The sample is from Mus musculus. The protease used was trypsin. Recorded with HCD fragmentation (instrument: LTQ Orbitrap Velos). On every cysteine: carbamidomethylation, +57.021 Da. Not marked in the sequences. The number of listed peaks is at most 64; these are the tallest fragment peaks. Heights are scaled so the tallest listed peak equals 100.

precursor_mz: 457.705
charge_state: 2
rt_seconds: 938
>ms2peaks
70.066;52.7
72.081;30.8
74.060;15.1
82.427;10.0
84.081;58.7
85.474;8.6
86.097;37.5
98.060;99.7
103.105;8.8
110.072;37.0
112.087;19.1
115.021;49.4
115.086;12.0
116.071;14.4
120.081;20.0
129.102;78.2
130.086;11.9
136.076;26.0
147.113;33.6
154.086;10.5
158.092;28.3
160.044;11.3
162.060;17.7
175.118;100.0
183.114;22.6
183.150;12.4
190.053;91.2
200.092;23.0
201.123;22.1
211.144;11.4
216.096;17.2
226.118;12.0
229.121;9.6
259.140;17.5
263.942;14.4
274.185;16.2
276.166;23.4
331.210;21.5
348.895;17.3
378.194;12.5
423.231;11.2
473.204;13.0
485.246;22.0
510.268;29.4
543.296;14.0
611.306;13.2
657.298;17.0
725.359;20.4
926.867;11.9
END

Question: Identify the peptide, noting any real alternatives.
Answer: (+42.01)-M(+15.99)NTSFTR (0.99)

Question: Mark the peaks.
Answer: 175.118 y1 | 190.053 b1 | 510.268 y4 | 158.092 y1-NH3 | 276.166 y2 | 725.359 y6 | 120.081 imm. F | 112.087 imm. R-NH3 | 162.060 a1 | 259.140 y2-NH3 | 74.060 imm. T | 611.306 y5 | 423.231 y3

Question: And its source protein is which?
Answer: 2',3'-cyclic-nucleotide 3'-phosphodiesterase (Cnp, P16330), residues 1 to 7.

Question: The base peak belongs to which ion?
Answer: m/z: 175.118 | Ion: y1 | Description: the last residue (R), charge 1+

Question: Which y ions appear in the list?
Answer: y1, y2, y3, y4, y5 and y6.

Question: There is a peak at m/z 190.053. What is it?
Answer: The ion b1 accounts for m/z 190.053: the first residue (M), charge 1+.